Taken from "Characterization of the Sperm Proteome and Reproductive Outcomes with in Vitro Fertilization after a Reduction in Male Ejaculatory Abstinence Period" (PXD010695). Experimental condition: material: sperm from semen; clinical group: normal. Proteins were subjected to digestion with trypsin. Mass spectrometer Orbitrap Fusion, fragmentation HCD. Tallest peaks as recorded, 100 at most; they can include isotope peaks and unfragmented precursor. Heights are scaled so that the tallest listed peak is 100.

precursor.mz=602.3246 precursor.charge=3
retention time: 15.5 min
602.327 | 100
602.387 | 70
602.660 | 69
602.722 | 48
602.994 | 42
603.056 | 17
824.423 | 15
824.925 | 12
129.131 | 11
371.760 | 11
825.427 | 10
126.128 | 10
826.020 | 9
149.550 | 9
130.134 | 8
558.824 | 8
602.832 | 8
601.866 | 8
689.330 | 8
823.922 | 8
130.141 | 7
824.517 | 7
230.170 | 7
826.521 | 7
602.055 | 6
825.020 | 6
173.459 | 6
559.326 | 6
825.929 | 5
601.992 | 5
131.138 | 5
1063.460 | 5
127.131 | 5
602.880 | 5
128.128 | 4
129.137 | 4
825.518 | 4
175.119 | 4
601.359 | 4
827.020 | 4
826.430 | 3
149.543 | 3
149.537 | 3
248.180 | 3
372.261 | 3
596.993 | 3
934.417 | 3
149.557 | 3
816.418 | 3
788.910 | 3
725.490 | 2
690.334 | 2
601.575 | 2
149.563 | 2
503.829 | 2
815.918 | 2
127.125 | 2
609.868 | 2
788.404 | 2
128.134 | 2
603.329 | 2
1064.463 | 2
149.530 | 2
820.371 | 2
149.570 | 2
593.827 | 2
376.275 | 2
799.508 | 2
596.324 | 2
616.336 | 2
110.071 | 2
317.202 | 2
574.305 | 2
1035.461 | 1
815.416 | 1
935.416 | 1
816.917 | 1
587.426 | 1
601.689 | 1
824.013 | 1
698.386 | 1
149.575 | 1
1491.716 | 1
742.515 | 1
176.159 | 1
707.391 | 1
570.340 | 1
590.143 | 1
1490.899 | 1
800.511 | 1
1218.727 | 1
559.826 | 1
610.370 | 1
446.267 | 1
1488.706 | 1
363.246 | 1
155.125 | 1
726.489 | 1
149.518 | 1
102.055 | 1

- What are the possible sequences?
  [+229.1629]-SQEDMNEPLK[+229.1629]R, 0.99

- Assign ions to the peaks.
  y(1) at 175.119; y(4) at 742.515; y(4)^2 at 371.760; y(7)^2 at 558.824; y(8)^2 at 616.336; b(1) at 317.202; b(3) at 574.305; b(4) at 689.330; b(5) at 820.371; b(6) at 934.417; b(7) at 1063.460; y(4)-NH3 at 725.490; y(4)-NH3^2 at 363.246; a(7) at 1035.461; precursor-H2O^3 at 596.324; precursor^3 at 602.327; imm E at 102.055; cleaved tag at 230.170; reporter ion at 126.128; reporter ion at 127.125; reporter ion at 127.131; reporter ion at 128.128; reporter ion at 128.134; reporter ion at 129.131; reporter ion at 129.137; reporter ion at 130.134; reporter ion at 130.141; reporter ion at 131.138; y(4)^2+i at 372.261; y(7)^2+i at 559.326; y(7)^2+2i at 559.826; precursor^3+i at 602.660; b(4)+i at 690.334; y(4)-NH3+i at 726.489; b(6)+i at 935.416; b(7)+i at 1064.463